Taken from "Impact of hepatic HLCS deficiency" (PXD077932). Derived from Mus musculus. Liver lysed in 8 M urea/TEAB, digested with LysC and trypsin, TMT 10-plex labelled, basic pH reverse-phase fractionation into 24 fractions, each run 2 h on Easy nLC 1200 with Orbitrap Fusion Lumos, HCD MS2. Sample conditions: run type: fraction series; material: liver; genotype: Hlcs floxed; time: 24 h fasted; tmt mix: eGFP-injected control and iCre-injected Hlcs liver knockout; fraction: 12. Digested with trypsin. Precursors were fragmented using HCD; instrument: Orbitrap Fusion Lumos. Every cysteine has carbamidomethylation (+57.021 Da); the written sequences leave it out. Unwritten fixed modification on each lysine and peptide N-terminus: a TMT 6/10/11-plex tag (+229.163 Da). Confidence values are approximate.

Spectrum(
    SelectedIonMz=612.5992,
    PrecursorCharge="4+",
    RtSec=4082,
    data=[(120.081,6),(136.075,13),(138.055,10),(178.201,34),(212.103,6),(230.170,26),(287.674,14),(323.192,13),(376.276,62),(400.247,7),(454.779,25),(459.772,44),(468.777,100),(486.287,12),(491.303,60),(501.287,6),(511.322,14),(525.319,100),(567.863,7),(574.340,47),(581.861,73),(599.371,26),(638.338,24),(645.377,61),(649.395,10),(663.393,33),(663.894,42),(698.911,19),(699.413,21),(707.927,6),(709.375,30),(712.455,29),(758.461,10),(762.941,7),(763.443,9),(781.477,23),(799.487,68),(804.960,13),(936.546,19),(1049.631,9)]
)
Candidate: AQGLISHIIYAQTLAM[Oxidation]DK
Estimated confidence: 0.99
PTMs: oxidation on M16 | Mass error: +0.7 ppm | Backbone bonds with an ion: 14 of 17 | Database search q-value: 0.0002 | Protein match: Glycine N-acyltransferase-like protein (Gm4952, Q5FW57) | Position in protein: 239-256 | Measured neutral mass: 2446.368 Da
Ion assignments: 136.075 is immonium Y; 230.170 is whole tag; 376.276 is y1; 459.772 is b7-18^2+; 468.777 is b7^2+; 486.287 is b3; 491.303 is y2; 525.319 is b8^2+; 574.340 is y3-64; 581.861 is b9^2+; 599.371 is b4; 638.338 is y3; 645.377 is y4-64; 663.393 is b10^2+; 663.894 is b10^2+ isotope; 698.911 is b11^2+; 699.413 is b11^2+ isotope; 709.375 is y4; 712.455 is b5; 758.461 is y5-64; 762.941 is b12^2+; 763.443 is b12^2+ isotope; 781.477 is b6-18; 799.487 is b6; 936.546 is b7; 1049.631 is b8